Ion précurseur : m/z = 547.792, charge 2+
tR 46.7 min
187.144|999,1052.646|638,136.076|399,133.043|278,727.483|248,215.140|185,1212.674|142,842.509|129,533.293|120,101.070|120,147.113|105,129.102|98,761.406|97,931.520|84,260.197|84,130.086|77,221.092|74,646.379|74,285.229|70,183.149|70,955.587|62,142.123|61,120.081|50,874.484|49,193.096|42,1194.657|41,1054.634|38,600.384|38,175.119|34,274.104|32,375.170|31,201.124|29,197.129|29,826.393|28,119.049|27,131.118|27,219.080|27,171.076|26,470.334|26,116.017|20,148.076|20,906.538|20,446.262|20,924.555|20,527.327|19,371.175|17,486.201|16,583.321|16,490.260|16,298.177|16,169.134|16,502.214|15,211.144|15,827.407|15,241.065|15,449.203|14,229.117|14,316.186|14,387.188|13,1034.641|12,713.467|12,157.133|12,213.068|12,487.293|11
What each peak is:
147.113	y1 +K
260.197	y2 +L
446.262	y4 +GE
533.293	y5 +S
646.379	y6 +I
761.406	y7 +D
874.484	y8 +L
931.520	y9 +G
221.092	b2 +YG
449.203	b4 +LD
129.102	y1-H2O
130.086	y1-NH3
193.096	a2
274.104	int SGE
387.188	int ISGE
136.076	Imm-Y
Candidate: YGLDISGELK - secure
Calculated monoisotopic mass: 1093.5655 Da
Explained intensity: 27%
Residues whose order the peaks leave open: G7-E8
Probably co-isolated: TITLC[Carbamidomethyl]PIDTRPIIK, charge 3, m/z 547.65; its peaks: b2 215.140, b3 316.186, y4 470.334, y6 727.483, y7 842.509, y9 1052.646, y10 1212.674

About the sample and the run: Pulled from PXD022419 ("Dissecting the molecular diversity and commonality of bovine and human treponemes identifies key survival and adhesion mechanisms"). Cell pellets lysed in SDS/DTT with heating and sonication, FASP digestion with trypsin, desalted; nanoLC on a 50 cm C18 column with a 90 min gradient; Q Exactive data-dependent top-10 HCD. Sample conditions: organism: Treponema pedis; material: cell pellet. The enzyme used for digestion was trypsin. These spectra were measured on Q Exactive.